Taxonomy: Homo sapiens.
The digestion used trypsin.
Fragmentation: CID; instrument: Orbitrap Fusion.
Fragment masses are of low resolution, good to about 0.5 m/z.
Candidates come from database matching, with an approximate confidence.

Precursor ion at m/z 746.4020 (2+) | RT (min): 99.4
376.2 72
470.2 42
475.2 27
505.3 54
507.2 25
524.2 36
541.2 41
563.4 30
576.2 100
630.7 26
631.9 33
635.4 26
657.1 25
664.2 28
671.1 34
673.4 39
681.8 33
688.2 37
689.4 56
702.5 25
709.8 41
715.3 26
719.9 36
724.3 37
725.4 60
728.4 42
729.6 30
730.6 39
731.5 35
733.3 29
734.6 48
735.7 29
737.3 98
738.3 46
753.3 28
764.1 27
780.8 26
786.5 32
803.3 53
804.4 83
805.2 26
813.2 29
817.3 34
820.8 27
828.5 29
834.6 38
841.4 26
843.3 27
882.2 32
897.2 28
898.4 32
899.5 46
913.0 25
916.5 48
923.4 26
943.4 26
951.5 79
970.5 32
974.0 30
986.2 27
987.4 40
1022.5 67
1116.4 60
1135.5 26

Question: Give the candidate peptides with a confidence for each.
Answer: NNQLAFDIAEK[+229.1629], 99%

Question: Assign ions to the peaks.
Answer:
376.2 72 y1
470.2 42 b4
475.2 27 unassigned
505.3 54 y2
507.2 25 unassigned
524.2 36 unassigned
541.2 41 b5
563.4 30 unassigned
576.2 100 y3
630.7 26 unassigned
631.9 33 unassigned
635.4 26 unassigned
657.1 25 unassigned
664.2 28 unassigned
671.1 34 unassigned
673.4 39 unassigned
681.8 33 unassigned
688.2 37 b6
689.4 56 y4
702.5 25 unassigned
709.8 41 unassigned
715.3 26 unassigned
719.9 36 unassigned
724.3 37 unassigned
725.4 60 unassigned
728.4 42 unassigned
729.6 30 unassigned
730.6 39 unassigned
731.5 35 unassigned
733.3 29 unassigned
734.6 48 unassigned
735.7 29 unassigned
737.3 98 p-H2O++
738.3 46 unassigned
753.3 28 unassigned
764.1 27 unassigned
780.8 26 unassigned
786.5 32 unassigned
803.3 53 b7
804.4 83 y5
805.2 26 y5 isotope
813.2 29 unassigned
817.3 34 unassigned
820.8 27 unassigned
828.5 29 unassigned
834.6 38 unassigned
841.4 26 unassigned
843.3 27 unassigned
882.2 32 unassigned
897.2 28 unassigned
898.4 32 b8-H2O
899.5 46 unassigned
913.0 25 unassigned
916.5 48 unassigned
923.4 26 unassigned
943.4 26 unassigned
951.5 79 y6
970.5 32 unassigned
974.0 30 unassigned
986.2 27 unassigned
987.4 40 b9
1022.5 67 y7
1116.4 60 b10
1135.5 26 y8

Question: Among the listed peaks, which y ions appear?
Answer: y1, y2, y3, y4, y5, y6, y7 and y8.